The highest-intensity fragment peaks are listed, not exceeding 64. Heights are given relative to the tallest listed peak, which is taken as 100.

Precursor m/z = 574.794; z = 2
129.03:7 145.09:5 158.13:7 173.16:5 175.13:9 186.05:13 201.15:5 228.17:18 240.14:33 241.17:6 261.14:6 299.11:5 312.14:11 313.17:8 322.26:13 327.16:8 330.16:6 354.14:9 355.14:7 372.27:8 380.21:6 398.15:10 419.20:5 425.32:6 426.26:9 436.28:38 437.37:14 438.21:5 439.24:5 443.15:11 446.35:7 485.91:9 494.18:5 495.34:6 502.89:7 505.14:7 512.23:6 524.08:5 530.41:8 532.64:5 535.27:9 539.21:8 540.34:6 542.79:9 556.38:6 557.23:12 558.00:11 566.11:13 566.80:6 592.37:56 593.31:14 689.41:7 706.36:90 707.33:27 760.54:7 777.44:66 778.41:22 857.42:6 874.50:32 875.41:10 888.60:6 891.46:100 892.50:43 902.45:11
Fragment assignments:
y1 175.13
y2 322.26
y3 436.28
y4 535.27
y5 592.37
y6 706.36
y7 777.44
y8 891.46
y8++ 446.35
y9++ 502.89
b2 145.09
b4 372.27
b5 443.15
b6 557.23
y1-NH3 158.13
y3-NH3 419.20
y6-NH3 689.41
b3-H2O 240.14
b4-H2O 354.14
b5-H2O 425.32
b5-NH3 426.26
b6-H2O 539.21
prec-H2O++ 566.11
y3 iso1 437.37
y5 iso1 593.31
y6 iso1 707.33
y7 iso1 778.41
y8 iso1 892.50
ID: GSINANGVNFR (99%)
PTMs: none
Backbone bonds with an ion: 9 of 10
Organism: Ruminiclostridium cellulolyticum

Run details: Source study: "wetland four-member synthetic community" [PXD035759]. Recorded for this sample: organism: Ruminiclostridium cellulolyticum + Desulfovibrio vulgaris + Methanospirillum hungatei + Methanosaeta concilii; strain: H10 + Hildenborough + JF-1 + GP6; material: cells (quad-culture cell pellet); medium: modified VM medium with 10 g/L cellulose. Protein cleavage by trypsin. Mass spectrometer LTQ Orbitrap Elite, fragmentation HCD. MS2 resolution: low (0.5 m/z tolerance).